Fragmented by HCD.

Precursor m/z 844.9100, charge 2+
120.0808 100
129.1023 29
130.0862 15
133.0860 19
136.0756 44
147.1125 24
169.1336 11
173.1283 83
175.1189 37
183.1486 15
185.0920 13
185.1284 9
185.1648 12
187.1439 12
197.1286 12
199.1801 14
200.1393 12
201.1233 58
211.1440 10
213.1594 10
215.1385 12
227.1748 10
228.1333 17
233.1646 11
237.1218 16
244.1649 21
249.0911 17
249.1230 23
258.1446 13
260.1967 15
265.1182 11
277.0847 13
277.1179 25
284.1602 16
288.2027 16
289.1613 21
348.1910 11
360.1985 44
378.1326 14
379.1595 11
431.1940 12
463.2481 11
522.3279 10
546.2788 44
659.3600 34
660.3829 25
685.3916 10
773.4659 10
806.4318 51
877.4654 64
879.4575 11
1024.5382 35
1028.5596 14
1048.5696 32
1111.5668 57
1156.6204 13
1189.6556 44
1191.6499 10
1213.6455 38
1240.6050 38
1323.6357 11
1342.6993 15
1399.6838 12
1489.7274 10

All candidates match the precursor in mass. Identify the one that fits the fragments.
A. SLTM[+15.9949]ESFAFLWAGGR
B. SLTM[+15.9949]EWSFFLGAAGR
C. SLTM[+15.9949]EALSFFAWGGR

A (SLTM[+15.9949]ESFAFLWAGGR). Counting the matched b and y ions gives 11 for A, 5 for B and 6 for C.

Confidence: highly likely
Ion assignments: 120.0808: Imm-F; 173.1283: a2; 175.1189: y1; 187.1439: int(LT-CO); 197.1286: int(LT-H2O); 201.1233: b2; 215.1385: int(LT); 249.0911: int(TM[+15.9949]); 277.0847: int(M[+15.9949]E); 284.1602: b3-H2O; 289.1613: y3; 360.1985: y4; 378.1326: int(TM[+15.9949]E); 431.1940: b4-H2O; 546.2788: y5; 659.3600: y6; 806.4318: y7; 877.4654: y8; 1024.5382: y9; 1111.5668: y10; 1240.6050: y11